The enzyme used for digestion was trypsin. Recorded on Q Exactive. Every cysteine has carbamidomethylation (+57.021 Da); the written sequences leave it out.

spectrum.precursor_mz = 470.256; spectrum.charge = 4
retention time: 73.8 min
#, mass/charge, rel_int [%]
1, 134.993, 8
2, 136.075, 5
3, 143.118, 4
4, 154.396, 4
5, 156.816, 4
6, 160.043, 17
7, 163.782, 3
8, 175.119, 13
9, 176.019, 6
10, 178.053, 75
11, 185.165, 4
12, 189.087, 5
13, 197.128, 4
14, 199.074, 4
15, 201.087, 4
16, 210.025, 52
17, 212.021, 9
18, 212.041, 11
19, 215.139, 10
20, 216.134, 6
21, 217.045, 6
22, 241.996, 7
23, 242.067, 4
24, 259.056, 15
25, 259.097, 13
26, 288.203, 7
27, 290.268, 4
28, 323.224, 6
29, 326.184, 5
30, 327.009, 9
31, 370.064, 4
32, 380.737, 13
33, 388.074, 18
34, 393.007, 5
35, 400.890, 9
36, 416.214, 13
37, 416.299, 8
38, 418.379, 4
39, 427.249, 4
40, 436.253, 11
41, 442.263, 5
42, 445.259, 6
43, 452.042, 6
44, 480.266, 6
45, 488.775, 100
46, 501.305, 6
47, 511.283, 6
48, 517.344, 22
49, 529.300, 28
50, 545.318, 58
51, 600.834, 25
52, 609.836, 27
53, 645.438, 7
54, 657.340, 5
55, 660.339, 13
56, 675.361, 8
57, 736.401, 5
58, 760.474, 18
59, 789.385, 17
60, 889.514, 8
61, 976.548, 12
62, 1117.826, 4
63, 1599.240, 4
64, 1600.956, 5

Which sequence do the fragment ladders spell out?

The precursor ion (m/z 470.256, charge 4+) has a neutral mass of 1876.995 Da.

y-ion ladder, read starting at the C-terminus, from H2O plus a proton (19.018):
y1 175.119: +156.101 = R
y2 288.203: +113.084 = L/I
y3 416.299: +128.096 = K
y4 517.344: +101.045 = T
y5 645.438: +128.094 = K
y6 760.474: +115.036 = D
y7 889.514: +129.040 = E
y8 976.548: +87.034 = S
Last y ion to whole peptide (MH+): 901.45 = residues not identified by this step

Stepping through the b ions from the N-terminus, beginning from a proton (1.007):
b2 216.134: +215.127 = a gap (could be K + S, in either order)
b4 416.214: +200.080 = a gap (could be A + E, in either order)
b5 529.300: +113.086 = L/I
b6 660.339: +131.039 = M
b7 789.385: +129.046 = E

Joining the ladders at b 789.385 and y 976.548: 113.08 = L/I

What the steps support is [215.127][200.080]LMELSEDKTKLR; they leave the rest open. L is written for L/I.

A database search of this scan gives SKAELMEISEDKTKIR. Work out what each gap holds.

SK accounts for the 215.127 gap (calc. 215.127).
AE accounts for the 200.080 gap (calc. 200.080).
Whole peptide: calculated 1876.993 Da, measured 1876.995.

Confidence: confident
Assignments: y1 (175.119), AE internal (201.087), b2 (216.134), y2 (288.203), y5++ (323.224), y8+++ (326.184), y6++ (380.737), b4 (416.214), y3 (416.299), y7-H2O++ (436.253), KAEL internal (442.263), y7++ (445.259), y8-NH3++ (480.266), y8++ (488.775), a5 (501.305), b5-H2O (511.283), y4 (517.344), b5 (529.300), y9++ (545.318), y10-H2O++ (600.834), y10++ (609.836), y5 (645.438), b6 (660.339), y11++ (675.361), y6 (760.474), b7 (789.385), y7 (889.514), y8 (976.548)